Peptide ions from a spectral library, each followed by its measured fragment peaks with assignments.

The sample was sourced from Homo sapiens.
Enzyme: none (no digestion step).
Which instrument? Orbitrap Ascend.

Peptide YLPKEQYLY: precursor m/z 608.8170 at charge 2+
117.091	2.3
131.070	6.3
133.086	100.0
135.036	1.1
136.076	9.0 = Imm-Y
165.055	1.8
175.097	9.5
177.112	36.7
179.128	1.2
182.082	2.6 = y1
219.123	1.8
221.138	12.7
223.154	2.2
226.155	1.3
239.149	1.2
249.160	10.0 = a2
265.165	7.4
277.155	1.6 = b2
283.175	3.9
295.165	1.5 = y2
309.191	6.9
327.201	3.8
353.217	6.3
371.228	2.3
397.243	3.1
415.254	2.5
441.271	1.6
459.281	2.6
485.296	1.8
503.306	5.2
547.333	8.2
591.359	81.9
599.829	1.3
646.318	3.4
731.411	2.0 = a6
759.405	11.9 = b6
800.390	1.1
922.469	7.8 = b7
933.459	1.1
940.477	20.3 = y7
969.565	1.1
Match confidence: 95%

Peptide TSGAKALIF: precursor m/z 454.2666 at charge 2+
110.071	2.4
115.087	1.9
116.071	4.5
120.081	86.4 = Imm-F
123.239	1.9
129.102	19.5
132.102	5.5
136.076	4.2
137.060	2.7
141.102	3.0
143.081	8.1
157.134	12.6
161.092	17.5 = a2
166.086	41.4 = y1
173.129	100.0
173.138	4.6
183.149	5.0
184.073	32.7
185.129	2.8
189.087	9.6 = b2
200.139	5.0
201.124	9.5
209.165	4.3
224.125	2.2
226.119	4.1
228.098	3.4 = b3-H2O
235.094	3.2
254.151	2.3
257.162	2.9 = GAK internal
271.115	6.0
275.172	23.1
279.171	4.8 = y2
282.236	2.6
290.349	2.2
312.199	2.8
313.164	4.1
317.146	2.7 = b4
319.139	13.1
322.250	6.8
323.209	2.6
326.710	3.4
328.199	5.9 = GAKA internal
348.724	6.0
354.200	1.7
357.729	3.1
365.116	2.9
371.149	2.8
373.160	3.2
381.176	2.3
384.168	3.0
387.203	4.9
390.168	4.1
391.239	2.5
397.759	7.1
404.230	11.8
409.155	3.3
417.749	3.9
426.306	8.0 = KALI internal
432.223	10.4
435.198	4.8
435.335	13.3
441.283	14.6
495.334	3.4
497.341	3.3
498.268	5.7 = b6-H2O
502.297	7.7
516.278	10.9 = b6
526.371	6.1
528.315	8.2
547.325	3.8
554.366	23.7
559.321	31.7
567.325	4.1
601.365	7.1 = a7
611.354	8.9 = b7-H2O
629.362	60.8 = b7
641.399	9.8
648.384	14.4
697.468	3.9
706.386	78.0
714.450	7.4 = a8
719.446	14.0 = y7
723.404	7.0
724.435	6.1 = b8-H2O
736.433	5.6
742.447	27.3 = b8
748.445	5.4
775.471	5.1
806.478	5.5 = y8
907.434	53.5
Match confidence: 99%